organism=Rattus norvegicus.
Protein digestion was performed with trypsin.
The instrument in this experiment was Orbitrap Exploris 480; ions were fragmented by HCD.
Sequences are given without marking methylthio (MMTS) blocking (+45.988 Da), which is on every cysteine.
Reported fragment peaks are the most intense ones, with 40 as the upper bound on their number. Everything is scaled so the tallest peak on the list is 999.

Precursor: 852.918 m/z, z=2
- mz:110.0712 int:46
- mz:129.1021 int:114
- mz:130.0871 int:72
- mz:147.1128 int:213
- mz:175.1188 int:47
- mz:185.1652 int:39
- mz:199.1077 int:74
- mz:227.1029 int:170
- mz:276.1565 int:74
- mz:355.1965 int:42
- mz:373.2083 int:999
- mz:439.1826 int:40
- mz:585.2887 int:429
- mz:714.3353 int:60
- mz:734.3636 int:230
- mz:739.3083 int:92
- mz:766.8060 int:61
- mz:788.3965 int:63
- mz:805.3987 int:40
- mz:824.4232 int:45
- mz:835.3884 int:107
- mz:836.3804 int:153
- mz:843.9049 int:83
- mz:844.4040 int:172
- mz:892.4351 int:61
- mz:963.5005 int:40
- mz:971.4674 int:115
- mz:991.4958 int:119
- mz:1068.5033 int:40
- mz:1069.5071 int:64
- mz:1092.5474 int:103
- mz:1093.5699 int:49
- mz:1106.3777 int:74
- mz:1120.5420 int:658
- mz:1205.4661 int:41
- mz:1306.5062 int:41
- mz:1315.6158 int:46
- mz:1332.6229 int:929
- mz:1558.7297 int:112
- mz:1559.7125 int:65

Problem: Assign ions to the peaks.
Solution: {"y1+ +K": 147.1128, "y2+ +E": 276.1565, "y3+ +P": 373.2083, "y5+ +PD": 585.2887, "y6+ +E": 714.3353, "y9+ +ASV": 971.4674, "b5+": 734.3636, "b6+ +A": 805.3987, "b7+ +S": 892.4351, "b8+ +V": 991.4958, "b9+ +E": 1120.5420, "b11+ +PD": 1332.6229, "b13+ +PE": 1558.7297, "y1-H2O+": 129.1021, "y1-NH3+": 130.0871, "y3-H2O+": 355.1965, "a8+": 963.5005, "a9+": 1092.5474, "prec-H2O++": 843.9049, "prec-NH3++": 844.4040, "int. EP-CO": 199.1077, "int. EP": 227.1029, "int. EPDP": 439.1826}

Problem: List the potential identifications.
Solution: RYLWDASVEPDPEK
Conf.: almost certain